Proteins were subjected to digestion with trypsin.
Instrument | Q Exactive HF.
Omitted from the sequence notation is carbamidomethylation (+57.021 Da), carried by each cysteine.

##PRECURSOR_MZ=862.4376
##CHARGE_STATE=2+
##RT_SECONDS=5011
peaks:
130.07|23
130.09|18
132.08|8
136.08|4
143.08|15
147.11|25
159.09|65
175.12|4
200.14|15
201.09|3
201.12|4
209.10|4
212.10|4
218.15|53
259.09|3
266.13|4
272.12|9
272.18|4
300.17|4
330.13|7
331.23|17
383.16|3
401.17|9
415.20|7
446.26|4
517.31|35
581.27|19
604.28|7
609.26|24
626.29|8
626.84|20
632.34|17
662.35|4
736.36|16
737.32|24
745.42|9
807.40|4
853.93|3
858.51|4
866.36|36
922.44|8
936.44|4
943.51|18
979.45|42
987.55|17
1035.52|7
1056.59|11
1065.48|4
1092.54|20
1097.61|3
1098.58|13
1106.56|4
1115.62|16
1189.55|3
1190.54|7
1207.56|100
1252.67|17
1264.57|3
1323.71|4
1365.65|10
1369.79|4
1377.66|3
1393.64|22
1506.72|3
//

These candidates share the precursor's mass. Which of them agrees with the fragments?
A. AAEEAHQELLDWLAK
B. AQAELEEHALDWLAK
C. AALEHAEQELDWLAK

Choice A (AAEEAHQELLDWLAK). Per candidate, the matched b and y ions number 25 for A, 12 for B and 13 for C.

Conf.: 99%
Assigned peaks:
y1+ +K: 147.11
y2+ +A: 218.15
y3+ +L: 331.23
y4+ +W: 517.31
y5+ +D: 632.34
y6+ +L: 745.42
y7+ +L: 858.51
y8+ +E: 987.55
y9+ +Q: 1115.62
y10+ +H: 1252.67
y10++: 626.84
y11+ +A: 1323.71
y11++: 662.35
b2+ +AA: 143.08
b3+ +E: 272.12
b4+ +E: 401.17
b6+ +AH: 609.26
b7+ +Q: 737.32
b8+ +E: 866.36
b9+ +L: 979.45
b10+ +L: 1092.54
b11+ +D: 1207.56
b11++: 604.28
b12+ +W: 1393.64
b13+ +L: 1506.72
y1-NH3+: 130.09
y2-NH3+: 201.12
y9-H2O+: 1097.61
y9-NH3+: 1098.58
b4-H2O+: 383.16
b11-H2O+: 1189.55
b11-NH3+: 1190.54
a6+: 581.27
a12+: 1365.65
prec-NH3++: 853.93
int(AE): 201.09
int(AH): 209.10
int(EE): 259.09
int(HQ): 266.13
int(WL-CO): 272.18
int(WL): 300.17
int(AEE): 330.13
int(LDW): 415.20
imm(W): 159.09
Probably co-isolated: AKGVSLLLPSDVVIADK (2+), giving b2+ 200.14, y4+ 446.26, y9+ 943.51, y10+ 1056.59, y13+ 1369.79